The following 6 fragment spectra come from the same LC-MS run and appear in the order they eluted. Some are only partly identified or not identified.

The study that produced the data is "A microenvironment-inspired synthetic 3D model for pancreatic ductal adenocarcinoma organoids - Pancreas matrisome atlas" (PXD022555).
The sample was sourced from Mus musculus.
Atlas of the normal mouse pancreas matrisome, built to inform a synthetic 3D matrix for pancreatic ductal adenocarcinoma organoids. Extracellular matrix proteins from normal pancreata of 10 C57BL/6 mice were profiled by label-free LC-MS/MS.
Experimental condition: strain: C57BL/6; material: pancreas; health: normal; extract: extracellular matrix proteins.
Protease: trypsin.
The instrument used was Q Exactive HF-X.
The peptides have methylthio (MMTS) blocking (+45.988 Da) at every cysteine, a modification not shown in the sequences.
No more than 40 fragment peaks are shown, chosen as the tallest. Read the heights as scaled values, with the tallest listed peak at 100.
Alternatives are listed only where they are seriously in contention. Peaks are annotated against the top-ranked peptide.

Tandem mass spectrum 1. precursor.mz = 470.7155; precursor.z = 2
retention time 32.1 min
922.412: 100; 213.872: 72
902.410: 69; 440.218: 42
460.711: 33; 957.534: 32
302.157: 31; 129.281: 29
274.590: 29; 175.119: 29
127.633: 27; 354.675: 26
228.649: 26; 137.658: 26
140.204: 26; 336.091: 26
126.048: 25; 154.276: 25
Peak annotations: no assignments
Possible sequences: not identified

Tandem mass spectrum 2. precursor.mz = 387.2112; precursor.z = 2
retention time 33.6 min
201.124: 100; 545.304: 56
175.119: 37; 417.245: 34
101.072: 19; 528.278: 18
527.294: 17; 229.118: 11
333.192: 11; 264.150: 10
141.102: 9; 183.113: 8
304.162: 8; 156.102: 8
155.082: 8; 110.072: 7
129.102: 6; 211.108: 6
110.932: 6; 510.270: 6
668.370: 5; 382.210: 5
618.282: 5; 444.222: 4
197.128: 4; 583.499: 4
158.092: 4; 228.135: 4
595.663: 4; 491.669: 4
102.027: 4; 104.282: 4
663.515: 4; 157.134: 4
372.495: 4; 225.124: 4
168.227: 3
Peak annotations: no assignments
Possible sequences: no reliable match

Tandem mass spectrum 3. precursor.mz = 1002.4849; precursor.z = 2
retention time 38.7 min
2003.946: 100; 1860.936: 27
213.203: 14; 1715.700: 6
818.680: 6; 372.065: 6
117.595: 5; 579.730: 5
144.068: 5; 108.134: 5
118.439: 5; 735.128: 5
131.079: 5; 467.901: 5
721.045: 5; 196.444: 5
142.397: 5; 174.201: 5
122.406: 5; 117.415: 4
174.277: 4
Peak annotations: no assignments
Possible sequences: unassigned

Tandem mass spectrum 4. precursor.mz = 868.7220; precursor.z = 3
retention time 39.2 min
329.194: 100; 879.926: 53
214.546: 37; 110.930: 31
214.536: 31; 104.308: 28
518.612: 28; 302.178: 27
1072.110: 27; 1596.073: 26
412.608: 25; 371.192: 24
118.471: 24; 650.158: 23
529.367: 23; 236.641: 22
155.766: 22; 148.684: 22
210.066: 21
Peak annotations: no assignments
Possible sequences: no peptide assigned

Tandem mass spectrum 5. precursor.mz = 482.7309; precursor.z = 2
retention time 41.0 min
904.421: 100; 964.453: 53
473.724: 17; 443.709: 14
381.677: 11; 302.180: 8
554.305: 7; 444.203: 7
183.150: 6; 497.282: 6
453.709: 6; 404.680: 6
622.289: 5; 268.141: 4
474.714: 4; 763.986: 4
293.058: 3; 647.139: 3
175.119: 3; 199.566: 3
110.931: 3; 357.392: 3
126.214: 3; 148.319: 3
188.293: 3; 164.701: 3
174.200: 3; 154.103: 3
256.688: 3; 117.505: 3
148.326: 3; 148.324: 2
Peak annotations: no assignments
Possible sequences: unidentified

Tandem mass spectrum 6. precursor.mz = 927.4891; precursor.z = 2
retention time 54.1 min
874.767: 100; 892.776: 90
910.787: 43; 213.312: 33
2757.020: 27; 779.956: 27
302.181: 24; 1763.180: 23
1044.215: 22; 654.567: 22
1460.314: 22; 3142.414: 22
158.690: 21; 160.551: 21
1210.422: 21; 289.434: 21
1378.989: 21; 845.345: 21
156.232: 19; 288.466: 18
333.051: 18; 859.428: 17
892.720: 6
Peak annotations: no assignments
Possible sequences: no peptide assigned